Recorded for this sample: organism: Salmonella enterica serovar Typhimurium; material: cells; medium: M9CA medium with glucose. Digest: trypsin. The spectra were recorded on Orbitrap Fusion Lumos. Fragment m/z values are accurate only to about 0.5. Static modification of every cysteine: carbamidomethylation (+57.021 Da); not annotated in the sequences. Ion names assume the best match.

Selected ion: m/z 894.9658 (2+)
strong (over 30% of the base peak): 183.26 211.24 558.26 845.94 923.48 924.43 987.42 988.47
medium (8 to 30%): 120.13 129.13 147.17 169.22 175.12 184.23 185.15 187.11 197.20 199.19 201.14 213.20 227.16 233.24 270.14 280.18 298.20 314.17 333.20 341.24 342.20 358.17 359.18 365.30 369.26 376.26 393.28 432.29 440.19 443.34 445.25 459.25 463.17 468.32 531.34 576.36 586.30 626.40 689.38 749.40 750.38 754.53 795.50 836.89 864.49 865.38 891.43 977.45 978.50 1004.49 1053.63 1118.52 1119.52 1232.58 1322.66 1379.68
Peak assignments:
| m/z | ion |
|---|---|
| 147.17 | y1 |
| 333.20 | y3 |
| 432.29 | y4 |
| 531.34 | y5 |
| 1118.52 | y10 |
| 201.14 | b2 |
| 298.20 | b3 |
| 558.26 | b5 |
| 129.13 | y1-H2O |
| 280.18 | b3-H2O |
| 393.28 | b4-H2O |
| 270.14 | a3 |
| 120.13 | immonium F |
Top candidate: EAPIFLDIDDEVVSVK - 0.99
Calculated monoisotopic mass: 1787.9193 Da | Mass error: -1.3 ppm | Intensity explained: 18% | Bond coverage: 8 of 15